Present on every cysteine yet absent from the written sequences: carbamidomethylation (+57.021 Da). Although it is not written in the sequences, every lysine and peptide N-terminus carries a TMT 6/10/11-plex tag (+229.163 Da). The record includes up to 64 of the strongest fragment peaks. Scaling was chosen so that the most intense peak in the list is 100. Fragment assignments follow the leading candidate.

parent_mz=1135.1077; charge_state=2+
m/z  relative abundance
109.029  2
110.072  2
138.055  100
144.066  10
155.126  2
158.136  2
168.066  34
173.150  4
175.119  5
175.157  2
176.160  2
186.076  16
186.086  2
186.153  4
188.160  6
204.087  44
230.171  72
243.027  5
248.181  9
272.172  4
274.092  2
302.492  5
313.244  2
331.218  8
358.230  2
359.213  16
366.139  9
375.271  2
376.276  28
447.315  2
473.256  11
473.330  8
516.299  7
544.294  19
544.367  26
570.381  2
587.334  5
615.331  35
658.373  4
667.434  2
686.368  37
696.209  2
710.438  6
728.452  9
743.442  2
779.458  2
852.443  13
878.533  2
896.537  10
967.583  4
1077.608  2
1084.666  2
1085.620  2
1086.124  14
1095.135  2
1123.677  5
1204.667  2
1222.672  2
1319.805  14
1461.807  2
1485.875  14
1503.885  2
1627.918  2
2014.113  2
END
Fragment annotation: y1 +K = 376.28, y2 +A = 447.32, y3 +P = 544.37, y5 +PS = 728.45, y7 +PA = 896.54, y8 +A = 967.58, y9 +R = 1123.68, y11 +PV = 1319.81, b1 +E = 359.21, b2 +N = 473.26, b3 +A = 544.29, b4 +A = 615.33, b5 +A = 686.37, y5-H2O = 710.44, y7-H2O = 878.53, y13-H3PO4 = 1485.88, y13-H3PO4++ = 743.44, b7-H3PO4 = 852.44, b10-H3PO4 = 1204.67, a1 = 331.22, a3 = 516.30, a4 = 587.33, a5 = 658.37, parent-H3PO4++ = 1086.12, int NA = 186.09, cleaved tag = 230.17
First choice: ENAAAPS[Phospho]PVRAPAPSPAK, almost certain
Modifications: phosphorylation on S7; Calculated monoisotopic mass: 2268.2033 Da; Precursor error: -1.1 ppm; Matched intensity: 54%; Cleavages seen: 13 of 17; From protein: Paralemmin-1 (PALM, O75781); Location: 110-127; Organism: Homo sapiens; Measured neutral mass: 2268.201 Da

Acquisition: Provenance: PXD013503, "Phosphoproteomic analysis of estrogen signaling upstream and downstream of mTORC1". The sample was taken from Homo sapiens. Experimental condition: strain: MCF-7; material: cells; mixed conditions: estrogen; estrogen plus rapamycin. Acquisition was done on Q Exactive.